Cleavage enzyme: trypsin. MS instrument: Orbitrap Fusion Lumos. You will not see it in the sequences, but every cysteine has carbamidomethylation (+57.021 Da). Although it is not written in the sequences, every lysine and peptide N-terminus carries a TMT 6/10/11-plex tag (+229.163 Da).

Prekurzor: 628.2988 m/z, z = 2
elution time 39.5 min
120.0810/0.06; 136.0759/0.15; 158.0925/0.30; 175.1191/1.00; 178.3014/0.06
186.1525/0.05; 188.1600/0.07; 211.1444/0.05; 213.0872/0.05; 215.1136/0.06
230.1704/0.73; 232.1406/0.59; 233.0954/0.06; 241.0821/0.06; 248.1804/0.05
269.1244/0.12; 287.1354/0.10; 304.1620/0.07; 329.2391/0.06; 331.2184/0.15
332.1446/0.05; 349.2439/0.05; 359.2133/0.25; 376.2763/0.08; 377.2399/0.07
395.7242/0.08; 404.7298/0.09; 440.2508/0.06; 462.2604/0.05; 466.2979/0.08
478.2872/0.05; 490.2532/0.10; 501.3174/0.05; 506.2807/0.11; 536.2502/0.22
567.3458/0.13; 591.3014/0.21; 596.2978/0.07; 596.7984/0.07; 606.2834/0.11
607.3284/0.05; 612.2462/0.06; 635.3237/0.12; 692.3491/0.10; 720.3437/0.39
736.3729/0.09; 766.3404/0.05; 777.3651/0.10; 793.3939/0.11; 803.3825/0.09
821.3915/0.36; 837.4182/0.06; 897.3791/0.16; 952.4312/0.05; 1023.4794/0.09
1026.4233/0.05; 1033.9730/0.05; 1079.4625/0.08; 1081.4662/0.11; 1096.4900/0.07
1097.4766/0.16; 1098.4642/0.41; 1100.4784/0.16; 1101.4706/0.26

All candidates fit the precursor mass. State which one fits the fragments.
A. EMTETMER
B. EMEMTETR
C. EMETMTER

A.

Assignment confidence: 99%
Identified fragments: 158.0925 -> y1-NH3, 175.1191 -> y1, 230.1704 -> whole tag, 233.0954 -> MT internal, 287.1354 -> y2-NH3, 304.1620 -> y2, 331.2184 -> a1, 332.1446 -> TET internal, 359.2133 -> b1, 462.2604 -> a2, 490.2532 -> b2, 536.2502 -> y4, 591.3014 -> b3, 692.3491 -> a4, 720.3437 -> b4, 766.3404 -> y6, 793.3939 -> a5, 803.3825 -> b5-H2O, 821.3915 -> b5, 897.3791 -> y7, 952.4312 -> b6, 1081.4662 -> b7